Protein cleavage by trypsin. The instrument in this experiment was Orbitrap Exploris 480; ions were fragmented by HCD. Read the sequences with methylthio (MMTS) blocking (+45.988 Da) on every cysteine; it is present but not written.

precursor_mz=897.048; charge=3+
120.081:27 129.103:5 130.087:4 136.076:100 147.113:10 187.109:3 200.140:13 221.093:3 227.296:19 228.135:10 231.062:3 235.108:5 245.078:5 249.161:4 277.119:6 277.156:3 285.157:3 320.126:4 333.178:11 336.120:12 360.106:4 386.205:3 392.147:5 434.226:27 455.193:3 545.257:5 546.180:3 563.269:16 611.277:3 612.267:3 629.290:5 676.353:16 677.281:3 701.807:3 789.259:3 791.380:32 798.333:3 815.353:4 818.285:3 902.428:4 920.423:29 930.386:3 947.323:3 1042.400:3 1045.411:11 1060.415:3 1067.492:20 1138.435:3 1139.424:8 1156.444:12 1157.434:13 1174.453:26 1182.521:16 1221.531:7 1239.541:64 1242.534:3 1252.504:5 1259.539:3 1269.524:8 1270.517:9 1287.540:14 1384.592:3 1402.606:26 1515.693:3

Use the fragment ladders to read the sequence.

The precursor sits at m/z 897.048 with charge 3+, so the neutral mass is 2688.122 Da.

The y series is read from the C-terminus and starts from water plus a proton (19.018):
y1 147.113: +128.095 = K
y? 333.178: +186.065 = perhaps W, or A + D, or E + G (order unknown)
y? 434.226: +101.048 = T
y? 563.269: +129.043 = E
y? 676.353: +113.084 = L/I
y? 791.380: +115.027 = D
y? 920.423: +129.043 = E
y? 1067.492: +147.069 = F
y? 1182.521: +115.029 = D
y? 1239.541: +57.020 = G
y? 1402.606: +163.065 = Y
y? 1515.693: +113.087 = L/I
MH+ - last y ion: 1173.44 = a gap (residues unknown)

b ladder, read from the N-terminal end, beginning with a proton (1.007):
b2 228.135: +227.128 = perhaps A + R, or L/I + N, or Q + V (order unknown)
b3 285.157: +57.022 = G
b4 386.205: +101.048 = T
b? 629.290: +243.085 = perhaps D + Q, or E + N, or G + W (order unknown)
b? 815.353: +186.063 = perhaps W, or A + D, or E + G (order unknown)
b? 930.386: +115.033 = D
b? 1045.411: +115.025 = D
b? 1174.453: +129.042 = E
b? 1287.540: +113.087 = L/I

Combined: <gap 227.128>GT<gap 243.085><gap 186.063>DDELYGDFEDLET<gap 186.065>K. These steps give only the mass of each gap. Leu and Ile weigh the same, so both are written L.

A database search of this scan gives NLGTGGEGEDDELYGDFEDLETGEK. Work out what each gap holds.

227.128 Da is NL, whose residues add up to 227.127.
243.085 Da is GGE, whose residues add up to 243.086.
186.063 Da is GE, whose residues add up to 186.064.
186.065 Da is GE, whose residues add up to 186.064.
The peptide's calculated mass is 2688.120 Da.

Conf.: 0.99
Peak assignments:
F immonium	120.081
y(1)-H2O	129.103
y(1)-NH3	130.087
Y immonium	136.076
y(1)	147.113
a(2)	200.140
YG internal	221.093
b(2)	228.135
DD internal	231.062
ED internal	245.078
LY-CO internal	249.161
FE internal	277.119
LY internal	277.156
b(3)	285.157
GDF internal	320.126
y(3)	333.178
YGD internal	336.120
EDD internal	360.106
b(4)	386.205
DFE internal	392.147
y(4)	434.226
y(5)-H2O	545.257
y(5)	563.269
b(7)-H2O	611.277
b(7)-NH3	612.267
b(7)	629.290
y(6)	676.353
y(12)²⁺	701.807
y(7)	791.380
b(9)-NH3	798.333
b(9)	815.353
y(8)	920.423
b(10)	930.386
b(11)	1045.411
y(9)	1067.492
b(12)-H2O	1156.444
b(12)-NH3	1157.434
b(12)	1174.453
y(10)	1182.521
y(11)-H2O	1221.531
y(11)	1239.541
a(13)	1259.539
b(13)-H2O	1269.524
b(13)-NH3	1270.517
b(13)	1287.540
y(12)-H2O	1384.592
y(12)	1402.606
y(13)	1515.693